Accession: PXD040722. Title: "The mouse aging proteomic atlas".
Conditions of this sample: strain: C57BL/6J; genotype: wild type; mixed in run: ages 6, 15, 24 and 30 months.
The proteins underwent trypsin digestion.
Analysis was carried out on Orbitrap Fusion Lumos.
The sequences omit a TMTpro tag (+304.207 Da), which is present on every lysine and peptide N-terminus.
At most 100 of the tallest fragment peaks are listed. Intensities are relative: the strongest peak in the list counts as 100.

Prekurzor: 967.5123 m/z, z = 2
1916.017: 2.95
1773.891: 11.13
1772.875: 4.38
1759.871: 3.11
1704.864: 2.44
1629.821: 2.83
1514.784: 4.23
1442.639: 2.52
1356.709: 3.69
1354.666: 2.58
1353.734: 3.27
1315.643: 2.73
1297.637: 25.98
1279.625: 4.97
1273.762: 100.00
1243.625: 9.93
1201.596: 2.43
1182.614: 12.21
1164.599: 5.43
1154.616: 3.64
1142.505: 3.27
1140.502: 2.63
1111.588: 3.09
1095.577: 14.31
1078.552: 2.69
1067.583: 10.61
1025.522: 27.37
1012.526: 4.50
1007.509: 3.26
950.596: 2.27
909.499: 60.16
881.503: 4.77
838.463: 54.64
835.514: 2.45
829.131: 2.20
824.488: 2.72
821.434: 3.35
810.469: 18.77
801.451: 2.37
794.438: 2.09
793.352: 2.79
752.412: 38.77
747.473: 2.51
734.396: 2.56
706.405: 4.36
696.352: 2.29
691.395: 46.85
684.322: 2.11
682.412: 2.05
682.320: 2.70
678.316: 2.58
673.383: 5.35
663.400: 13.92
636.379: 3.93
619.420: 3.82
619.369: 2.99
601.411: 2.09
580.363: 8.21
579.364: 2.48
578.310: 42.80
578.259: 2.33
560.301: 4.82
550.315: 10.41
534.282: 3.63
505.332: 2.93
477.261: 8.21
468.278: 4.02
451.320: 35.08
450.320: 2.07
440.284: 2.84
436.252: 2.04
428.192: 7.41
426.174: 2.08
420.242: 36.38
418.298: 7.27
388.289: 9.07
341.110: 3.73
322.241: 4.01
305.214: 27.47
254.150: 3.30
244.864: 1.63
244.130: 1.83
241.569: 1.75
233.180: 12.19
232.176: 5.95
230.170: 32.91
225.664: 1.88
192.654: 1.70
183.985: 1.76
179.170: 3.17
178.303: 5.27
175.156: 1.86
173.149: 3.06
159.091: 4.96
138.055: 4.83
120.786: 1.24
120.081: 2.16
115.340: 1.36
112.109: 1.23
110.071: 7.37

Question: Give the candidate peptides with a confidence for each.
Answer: DGTLFAWSN(deam)GEK, 99%

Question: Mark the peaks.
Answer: 120.081 -> Imm-F; 159.091 -> Imm-W; 305.214 -> tag ion; 420.242 -> b1; 451.320 -> y1; 477.261 -> b2; 550.315 -> a3; 560.301 -> b3-H2O; 578.310 -> b3; 580.363 -> y2; 619.369 -> y3-H2O; 663.400 -> a4; 673.383 -> b4-H2O; 691.395 -> b4; 734.396 -> y4-H2O; 752.412 -> y4; 810.469 -> a5; 821.434 -> y5-H2O; 838.463 -> b5; 881.503 -> a6; 909.499 -> b6; 1007.509 -> y6-H2O; 1025.522 -> y6; 1067.583 -> a7; 1078.552 -> y7-H2O; 1095.577 -> b7; 1154.616 -> a8; 1164.599 -> b8-H2O; 1182.614 -> b8; 1243.625 -> y8; 1279.625 -> b9-H2O; 1297.637 -> b9; 1354.666 -> b10; 1356.709 -> y9; 1514.784 -> y11

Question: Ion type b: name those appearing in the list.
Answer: b1, b2, b3, b4, b5, b6, b7, b8, b9 and b10.

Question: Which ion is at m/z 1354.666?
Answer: m/z: 1354.666 | Ion: b10 | Description: the first 10 residues (DGTLFAWSNG), charge 1+

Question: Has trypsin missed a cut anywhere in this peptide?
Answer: No.

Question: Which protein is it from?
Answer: Eukaryotic translation initiation factor 2A (Eif2a, Q8BJW6), residues 47 to 58.